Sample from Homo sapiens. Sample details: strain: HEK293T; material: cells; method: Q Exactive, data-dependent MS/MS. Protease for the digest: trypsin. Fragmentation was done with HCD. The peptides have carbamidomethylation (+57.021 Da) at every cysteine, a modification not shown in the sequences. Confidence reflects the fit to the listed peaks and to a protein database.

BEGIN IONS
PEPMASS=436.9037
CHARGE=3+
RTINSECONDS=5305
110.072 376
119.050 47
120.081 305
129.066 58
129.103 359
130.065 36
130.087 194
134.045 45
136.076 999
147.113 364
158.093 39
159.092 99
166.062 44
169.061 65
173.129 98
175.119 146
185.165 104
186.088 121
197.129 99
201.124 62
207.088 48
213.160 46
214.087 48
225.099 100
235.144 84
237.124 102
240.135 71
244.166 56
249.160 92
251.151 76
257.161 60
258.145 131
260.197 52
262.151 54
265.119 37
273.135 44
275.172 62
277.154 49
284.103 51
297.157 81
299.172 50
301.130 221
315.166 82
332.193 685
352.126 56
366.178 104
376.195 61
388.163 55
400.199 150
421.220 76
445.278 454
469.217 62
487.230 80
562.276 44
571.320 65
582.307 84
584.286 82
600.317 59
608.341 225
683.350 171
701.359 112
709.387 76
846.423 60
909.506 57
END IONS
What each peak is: 147.113 y1; 275.172 y2; 332.193 y3; 445.278 y4; 608.341 y5; 709.387 y6; 909.506 y8; 400.199 b3; 487.230 b4; 600.317 b5; 701.359 b6; 129.103 y1-18; 130.087 y1-17; 257.161 y2-18; 258.145 y2-17; 315.166 y3-17; 469.217 b4-18; 582.307 b5-18; 683.350 b6-18; 846.423 b7-18; 235.144 a2; 158.093 GQ-28 internal; 173.129 SL-28 internal; 186.088 GQ internal; 201.124 SL internal; 207.088 HS-18 internal; 225.099 HS internal; 237.124 TY-28 internal; 249.160 YL-28 internal; 265.119 TY internal; 273.135 YH-28 internal; 277.154 YL internal; 299.172 LGQ internal; 301.130 YH internal; 388.163 YHS internal; 110.072 Imm-H; 136.076 Imm-Y
Top hit: VYHSLTYLGQK
Reliability: 99%
Alternative assignments: none
Modified residues: none
Calculated monoisotopic mass: 1307.6874 Da
Error: +1.4 ppm
Matched intensity: 75%
Cleavages seen: 8 of 10
Protein match: KICSTOR subunit 2 (KICS2, Q96MD2)
Protein positions: 67-77
Species: Homo sapiens
Stretches of unproven order: V1-H3